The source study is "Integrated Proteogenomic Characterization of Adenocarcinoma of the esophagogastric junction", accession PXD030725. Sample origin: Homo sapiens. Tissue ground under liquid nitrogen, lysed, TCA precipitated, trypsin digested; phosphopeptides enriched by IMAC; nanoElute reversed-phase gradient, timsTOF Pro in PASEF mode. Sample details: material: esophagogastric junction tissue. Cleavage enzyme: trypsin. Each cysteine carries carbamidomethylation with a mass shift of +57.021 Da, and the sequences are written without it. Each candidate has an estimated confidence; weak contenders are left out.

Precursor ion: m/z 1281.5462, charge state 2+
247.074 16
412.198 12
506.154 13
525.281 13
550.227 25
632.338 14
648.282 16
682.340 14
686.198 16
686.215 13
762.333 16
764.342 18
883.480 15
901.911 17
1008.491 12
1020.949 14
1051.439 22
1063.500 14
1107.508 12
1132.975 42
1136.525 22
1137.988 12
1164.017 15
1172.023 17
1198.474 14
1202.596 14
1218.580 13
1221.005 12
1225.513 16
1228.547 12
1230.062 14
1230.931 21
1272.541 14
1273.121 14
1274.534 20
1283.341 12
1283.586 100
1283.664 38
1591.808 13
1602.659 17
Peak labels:
- precursor-H2O++, 1272.54
- y6, 686.22
- b5, 525.28
Ranking:
1. IWGPAPFIDHQNIEEECSSMDS (confidence 0.60)
2. something unlisted (confidence 0.40)
Precursor neutral mass: 2561.078 Da